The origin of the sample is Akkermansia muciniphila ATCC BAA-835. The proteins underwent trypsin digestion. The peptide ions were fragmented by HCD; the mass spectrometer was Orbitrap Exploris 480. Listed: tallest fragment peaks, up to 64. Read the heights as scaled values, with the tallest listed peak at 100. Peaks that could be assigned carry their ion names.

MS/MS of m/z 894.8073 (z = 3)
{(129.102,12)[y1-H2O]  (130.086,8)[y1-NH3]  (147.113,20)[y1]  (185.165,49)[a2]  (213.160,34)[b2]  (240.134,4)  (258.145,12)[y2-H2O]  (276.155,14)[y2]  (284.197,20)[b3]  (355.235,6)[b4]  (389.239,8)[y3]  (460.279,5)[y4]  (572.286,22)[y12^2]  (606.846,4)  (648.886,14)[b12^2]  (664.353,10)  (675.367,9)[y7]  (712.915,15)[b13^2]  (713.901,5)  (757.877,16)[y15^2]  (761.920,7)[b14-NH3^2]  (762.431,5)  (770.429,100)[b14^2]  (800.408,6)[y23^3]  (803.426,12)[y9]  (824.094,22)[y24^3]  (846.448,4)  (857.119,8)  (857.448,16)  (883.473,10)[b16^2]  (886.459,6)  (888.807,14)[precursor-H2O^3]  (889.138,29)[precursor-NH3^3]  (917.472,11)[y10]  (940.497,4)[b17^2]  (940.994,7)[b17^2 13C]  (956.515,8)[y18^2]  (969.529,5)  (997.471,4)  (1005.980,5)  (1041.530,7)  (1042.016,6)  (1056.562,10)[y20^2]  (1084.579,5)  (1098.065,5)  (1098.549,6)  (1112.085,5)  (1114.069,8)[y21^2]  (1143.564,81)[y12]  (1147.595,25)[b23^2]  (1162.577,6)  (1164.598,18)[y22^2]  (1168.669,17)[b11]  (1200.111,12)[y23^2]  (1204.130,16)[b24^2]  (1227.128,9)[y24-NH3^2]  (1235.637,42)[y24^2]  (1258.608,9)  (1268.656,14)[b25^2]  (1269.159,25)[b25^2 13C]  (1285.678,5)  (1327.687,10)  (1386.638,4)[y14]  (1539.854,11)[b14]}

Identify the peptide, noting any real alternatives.
LVAATDAERLKKQDPENGAGSAALEK (0.99)